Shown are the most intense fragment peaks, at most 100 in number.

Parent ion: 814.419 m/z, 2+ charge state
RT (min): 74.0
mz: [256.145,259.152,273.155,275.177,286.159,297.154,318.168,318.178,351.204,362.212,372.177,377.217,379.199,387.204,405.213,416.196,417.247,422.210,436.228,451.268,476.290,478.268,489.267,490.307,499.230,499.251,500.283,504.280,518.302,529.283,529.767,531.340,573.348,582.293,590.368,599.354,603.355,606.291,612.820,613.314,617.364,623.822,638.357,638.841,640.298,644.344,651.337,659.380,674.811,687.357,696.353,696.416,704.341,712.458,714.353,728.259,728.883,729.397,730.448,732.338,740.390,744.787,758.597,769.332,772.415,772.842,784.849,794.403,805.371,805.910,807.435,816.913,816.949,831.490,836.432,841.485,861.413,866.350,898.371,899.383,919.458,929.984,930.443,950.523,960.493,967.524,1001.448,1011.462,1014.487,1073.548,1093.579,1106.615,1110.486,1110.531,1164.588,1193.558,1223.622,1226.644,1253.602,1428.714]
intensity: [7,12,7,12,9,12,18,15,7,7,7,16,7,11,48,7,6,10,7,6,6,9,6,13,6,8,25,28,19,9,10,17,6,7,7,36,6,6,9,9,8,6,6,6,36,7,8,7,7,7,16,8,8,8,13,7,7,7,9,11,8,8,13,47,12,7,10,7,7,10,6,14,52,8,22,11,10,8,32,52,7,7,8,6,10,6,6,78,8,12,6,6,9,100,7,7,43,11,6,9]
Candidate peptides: {"SIGFIVIEEDYTNK": "very high"}
Calculated mass: 1626.8141 Da
Bonds covered: 7 of 13
Measured neutral mass: 1626.823 Da
Ion assignments:
372.177  internal IEE
377.217  a4
387.204  b4-H2O
405.213  b4
417.247  internal GFIV
500.283  b5-H2O
518.302  b5
599.354  b6-H2O
617.364  b6
640.298  y5
714.353  y12^2+
730.448  b7
769.332  y6
805.910  parent-NH3^2+
841.485  b8-H2O
898.371  y7
1011.462  y8
1110.531  y9
1223.622  y10

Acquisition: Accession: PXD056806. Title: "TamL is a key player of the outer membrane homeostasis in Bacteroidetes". Sample source (organism): Flavobacterium johnsoniae. Sample conditions: medium: CYE medium. The protease here was trypsin. What were the spectra measured on? timsTOF Pro.